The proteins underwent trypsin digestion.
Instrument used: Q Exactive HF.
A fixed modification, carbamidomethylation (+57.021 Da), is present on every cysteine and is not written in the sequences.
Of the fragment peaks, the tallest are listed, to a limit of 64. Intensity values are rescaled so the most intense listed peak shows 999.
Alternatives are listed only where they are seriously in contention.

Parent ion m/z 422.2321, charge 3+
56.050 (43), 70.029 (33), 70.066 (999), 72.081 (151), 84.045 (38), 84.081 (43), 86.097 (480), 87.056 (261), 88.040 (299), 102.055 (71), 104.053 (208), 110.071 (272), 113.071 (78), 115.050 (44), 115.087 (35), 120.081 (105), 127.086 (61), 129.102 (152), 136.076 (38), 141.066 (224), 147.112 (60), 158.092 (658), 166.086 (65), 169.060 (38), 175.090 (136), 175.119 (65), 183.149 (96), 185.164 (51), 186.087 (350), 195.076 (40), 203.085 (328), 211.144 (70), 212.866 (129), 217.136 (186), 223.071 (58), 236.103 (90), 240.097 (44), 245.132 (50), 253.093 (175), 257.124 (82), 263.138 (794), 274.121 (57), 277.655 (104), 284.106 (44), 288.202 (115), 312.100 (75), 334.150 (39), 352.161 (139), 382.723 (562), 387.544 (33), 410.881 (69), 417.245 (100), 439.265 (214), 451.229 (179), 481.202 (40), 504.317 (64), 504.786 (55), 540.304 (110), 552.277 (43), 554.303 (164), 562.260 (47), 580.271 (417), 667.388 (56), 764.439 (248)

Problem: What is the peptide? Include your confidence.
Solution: NAAMLPLHELR
Probability correct: 99%

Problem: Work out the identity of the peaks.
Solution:
m/z 175.119: y1
m/z 288.202: y2
m/z 417.245: y3
m/z 554.303: y4
m/z 277.655: y4²⁺
m/z 667.388: y5
m/z 764.439: y6
m/z 382.723: y6²⁺
m/z 439.265: y7²⁺
m/z 504.786: y8²⁺
m/z 540.304: y9²⁺
m/z 186.087: b2
m/z 257.124: b3
m/z 169.060: b2-NH3
m/z 240.097: b3-NH3
m/z 87.056: a1
m/z 158.092: a2
m/z 175.090: internal-AM-CO
m/z 183.149: internal-LP-CO
m/z 203.085: internal-AM
m/z 211.144: internal-LP
m/z 217.136: internal-ML-CO
m/z 245.132: internal-ML
m/z 274.121: internal-AAM
m/z 70.066: Imm-P
m/z 84.045: Imm-E-H2O
m/z 86.097: Imm-L/I
m/z 102.055: Imm-E
m/z 104.053: Imm-M
m/z 110.071: Imm-H

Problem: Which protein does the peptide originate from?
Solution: Alpha-1,3-mannosyltransferase (CNAG_00721, J9VHJ1), residues 249 to 259.